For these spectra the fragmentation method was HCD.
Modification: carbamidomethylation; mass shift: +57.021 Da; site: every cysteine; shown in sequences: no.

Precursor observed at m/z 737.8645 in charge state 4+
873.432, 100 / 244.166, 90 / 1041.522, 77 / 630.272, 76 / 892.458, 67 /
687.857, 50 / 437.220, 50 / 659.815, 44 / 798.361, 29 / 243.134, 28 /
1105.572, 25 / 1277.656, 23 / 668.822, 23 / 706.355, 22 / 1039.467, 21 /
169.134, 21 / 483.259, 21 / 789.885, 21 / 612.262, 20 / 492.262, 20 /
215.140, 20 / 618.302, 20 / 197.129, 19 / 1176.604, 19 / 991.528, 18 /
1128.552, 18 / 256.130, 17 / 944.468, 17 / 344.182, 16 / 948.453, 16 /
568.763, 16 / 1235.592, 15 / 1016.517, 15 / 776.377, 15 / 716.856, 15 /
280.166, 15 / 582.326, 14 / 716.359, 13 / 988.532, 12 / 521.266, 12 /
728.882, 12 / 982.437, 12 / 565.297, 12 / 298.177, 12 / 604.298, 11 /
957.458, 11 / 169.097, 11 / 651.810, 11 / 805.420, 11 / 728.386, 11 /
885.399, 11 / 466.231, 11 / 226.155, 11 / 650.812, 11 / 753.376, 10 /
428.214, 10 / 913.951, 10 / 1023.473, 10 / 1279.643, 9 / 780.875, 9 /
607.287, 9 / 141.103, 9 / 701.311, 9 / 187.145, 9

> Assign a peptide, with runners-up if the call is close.
M(ox)QVHIQNDGPVTIELESPAPGTATSDPK - firm, 99%

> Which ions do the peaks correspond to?
141.103 → internal PA-CO
169.097 → internal PA
169.134 → internal PV-CO
187.145 → internal TI-CO
197.129 → internal PV
215.140 → internal TI
226.155 → y_2-H2O+
243.134 → internal IE
244.166 → y_2+
256.130 → internal SPA
280.166 → internal PVT-H2O
298.177 → internal PVT
344.182 → internal TIE
428.214 → y_4-H2O+
437.220 → y_9++
521.266 → y_11++
568.763 → b_10++
618.302 → y_6+
659.815 → b_12-H2O++
668.822 → b_12++
716.359 → b_13-H2O++
716.856 → b_13-NH3++
753.376 → b_6+
776.377 → y_8+
780.875 → b_14-H2O++
789.885 → b_14++
873.432 → y_9+
944.468 → y_10+
982.437 → b_8+
1039.467 → b_9+
1041.522 → y_11+
1128.552 → y_12+
1235.592 → b_11+

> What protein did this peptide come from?
D-aminoacyl-tRNA deacylase 1 (DTD1, Q8TEA8), residues 131 to 158.

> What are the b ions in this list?
b6, b8, b9, b10, b11, b12 and b14.

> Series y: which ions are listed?
y2, y6, y8, y9, y10, y11 and y12.

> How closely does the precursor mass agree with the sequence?
From the calculated m/z, 737.8631, an error of +1.9 ppm follows.